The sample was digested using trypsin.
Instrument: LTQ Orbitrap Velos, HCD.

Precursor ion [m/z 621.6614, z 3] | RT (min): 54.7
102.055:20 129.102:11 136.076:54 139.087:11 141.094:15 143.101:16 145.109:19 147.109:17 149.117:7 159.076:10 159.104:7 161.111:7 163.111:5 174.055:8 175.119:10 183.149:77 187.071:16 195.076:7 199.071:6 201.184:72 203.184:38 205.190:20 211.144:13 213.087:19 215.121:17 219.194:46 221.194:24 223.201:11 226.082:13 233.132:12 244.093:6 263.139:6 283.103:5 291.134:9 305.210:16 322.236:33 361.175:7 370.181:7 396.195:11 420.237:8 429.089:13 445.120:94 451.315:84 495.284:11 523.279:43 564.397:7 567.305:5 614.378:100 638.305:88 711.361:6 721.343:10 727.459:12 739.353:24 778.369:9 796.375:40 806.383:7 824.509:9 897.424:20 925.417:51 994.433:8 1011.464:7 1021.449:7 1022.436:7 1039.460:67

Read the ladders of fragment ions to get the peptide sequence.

The precursor ion at m/z 621.6614 carries charge 3+, so its neutral mass is 1861.962 Da.

The y-ion series, read from the C-terminus, with a start of 19.018 (water plus a proton):
y1 451.315: +432.297 = K(+304.21)
y2 614.378: +163.063 = Y
y3 727.459: +113.081 = L/I
y4 824.509: +97.050 = P
Remainder from the last y ion to MH+: 1038.46 = a gap (residues unknown)

Beginning at a proton (1.007), read the b ions from the N-terminus:
b? 523.279: +522.272 = a mass that would fit A + M(+15.99), or M + S, after taking off the terminal +304.21
b? 638.305: +115.026 = D
b? 739.353: +101.048 = T
b? 796.375: +57.022 = G
b? 925.417: +129.042 = E
b? 1039.460: +114.043 = N

Together the steps give (522.272 Da)DTGENPLYK(+304.21), with each open stretch written as its mass. L = Leu or Ile.

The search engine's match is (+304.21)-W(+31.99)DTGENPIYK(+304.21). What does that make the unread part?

(+304.21)-W(+31.99) accounts for the 522.272 gap (calc. 522.275).
Calculated mass 1861.967 Da; observed 1861.962 Da.

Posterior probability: 90%
Explained peaks:
- imm. E, 102.055
- imm. Y, 136.076
- internal-TG, 159.076
- internal-PI-CO, 183.149
- internal-GE, 187.071
- internal-PI, 211.144
- internal-EN-H2O, 226.082
- internal-EN, 244.093
- tag ion, 305.210
- y1, 451.315
- a1, 495.284
- b1, 523.279
- y2, 614.378
- b2, 638.305
- a3, 711.361
- b3-H2O, 721.343
- y3, 727.459
- b3, 739.353
- b4-H2O, 778.369
- b4, 796.375
- y4, 824.509
- a5, 897.424
- b5, 925.417
- a6, 1011.464
- b6-H2O, 1021.449
- b6-NH3, 1022.436
- b6, 1039.460